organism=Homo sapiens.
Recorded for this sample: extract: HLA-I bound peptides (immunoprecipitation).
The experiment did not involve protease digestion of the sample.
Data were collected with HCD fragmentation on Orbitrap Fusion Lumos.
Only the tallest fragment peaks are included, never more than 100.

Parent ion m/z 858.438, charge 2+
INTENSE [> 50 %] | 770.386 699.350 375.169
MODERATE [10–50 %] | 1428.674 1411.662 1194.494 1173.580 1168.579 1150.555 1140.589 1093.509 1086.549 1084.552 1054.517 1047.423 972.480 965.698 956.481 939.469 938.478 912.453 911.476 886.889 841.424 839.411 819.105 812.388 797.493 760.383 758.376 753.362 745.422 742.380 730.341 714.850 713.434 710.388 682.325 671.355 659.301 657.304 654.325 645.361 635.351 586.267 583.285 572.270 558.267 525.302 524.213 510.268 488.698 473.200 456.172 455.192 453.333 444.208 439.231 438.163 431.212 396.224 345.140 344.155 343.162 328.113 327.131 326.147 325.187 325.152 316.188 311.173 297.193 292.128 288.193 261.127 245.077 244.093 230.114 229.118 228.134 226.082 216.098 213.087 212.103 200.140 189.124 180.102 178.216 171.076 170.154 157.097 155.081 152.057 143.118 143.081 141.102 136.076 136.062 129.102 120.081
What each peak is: 189.12 is y2; 288.19 is y3; 760.38 is y7; 261.13 is b2; 375.17 is b3; 586.27 is b5; 699.35 is b6; 770.39 is b7; 956.48 is b9; 1084.55 is b10; 1428.67 is b13; 742.38 is y7-H2O; 311.17 is b3-CH4SO; 455.19 is b4-NH3; 635.35 is b6-CH4SO; 682.33 is b6-NH3; 753.36 is b7-NH3; 839.41 is b8-H2O; 938.48 is b9-H2O; 939.47 is b9-NH3; 1411.66 is b13-NH3; 558.27 is a5; 671.36 is a6; 325.15 is internal NEV-H2O; 325.19 is internal PNI; 326.15 is internal NPN; 327.13 is internal TNE-H2O; 343.16 is internal NEV; 344.16 is internal QTN; 345.14 is internal TNE; 396.22 is internal PNIA; 439.23 is internal NPNI; 444.21 is internal TNEV; 473.20 is internal QTNE
Plausible peptides:
1. LM(+15.99)NPNIASVQTNEVGL - 99%
Cleavages seen: 9 of 15 | Protein match: Carbamoyl-phosphate synthase [ammonia], mitochondrial (CPS1, P31327) | Taxon: Homo sapiens | Precursor neutral mass: 1714.861 Da | Stretches of unproven order: L1-M2, P4-N5, S8-V9, T11-E13, G15-L16